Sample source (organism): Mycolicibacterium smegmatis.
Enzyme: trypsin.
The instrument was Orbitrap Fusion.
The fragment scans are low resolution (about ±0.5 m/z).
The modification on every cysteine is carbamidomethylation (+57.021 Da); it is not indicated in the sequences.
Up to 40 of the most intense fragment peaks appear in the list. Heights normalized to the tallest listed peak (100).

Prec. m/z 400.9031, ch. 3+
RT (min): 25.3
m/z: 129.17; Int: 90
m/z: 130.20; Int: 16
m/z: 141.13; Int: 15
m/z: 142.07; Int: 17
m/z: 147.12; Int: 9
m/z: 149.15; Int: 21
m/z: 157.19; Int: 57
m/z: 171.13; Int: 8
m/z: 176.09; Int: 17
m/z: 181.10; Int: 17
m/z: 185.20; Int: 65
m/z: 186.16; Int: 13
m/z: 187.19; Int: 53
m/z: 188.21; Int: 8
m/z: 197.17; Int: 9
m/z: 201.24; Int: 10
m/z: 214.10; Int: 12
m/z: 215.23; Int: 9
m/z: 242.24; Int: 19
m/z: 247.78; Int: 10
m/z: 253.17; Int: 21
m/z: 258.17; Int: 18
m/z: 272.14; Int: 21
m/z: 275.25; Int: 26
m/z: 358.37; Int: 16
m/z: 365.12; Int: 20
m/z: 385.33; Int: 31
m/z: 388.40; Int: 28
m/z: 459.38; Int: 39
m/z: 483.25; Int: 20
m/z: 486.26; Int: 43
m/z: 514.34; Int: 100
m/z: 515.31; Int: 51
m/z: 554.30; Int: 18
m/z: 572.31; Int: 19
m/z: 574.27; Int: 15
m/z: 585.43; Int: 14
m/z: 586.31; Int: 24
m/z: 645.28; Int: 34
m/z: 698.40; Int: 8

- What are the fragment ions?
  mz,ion
129.17,y1-H2O
147.12,y1
187.19,b2
258.17,b3
272.14,b6++
275.25,y2
388.40,y3
459.38,y4
572.31,y11++

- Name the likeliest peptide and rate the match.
  GEAVDAAKAIKK (confidence 98%)

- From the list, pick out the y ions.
  y1, y2, y3, y4 and y11.

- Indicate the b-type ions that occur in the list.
  b2, b3 and b6.

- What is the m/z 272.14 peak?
  At m/z 272.14: b6++, corresponding to the first 6 residues (GEAVDA), charge 2+.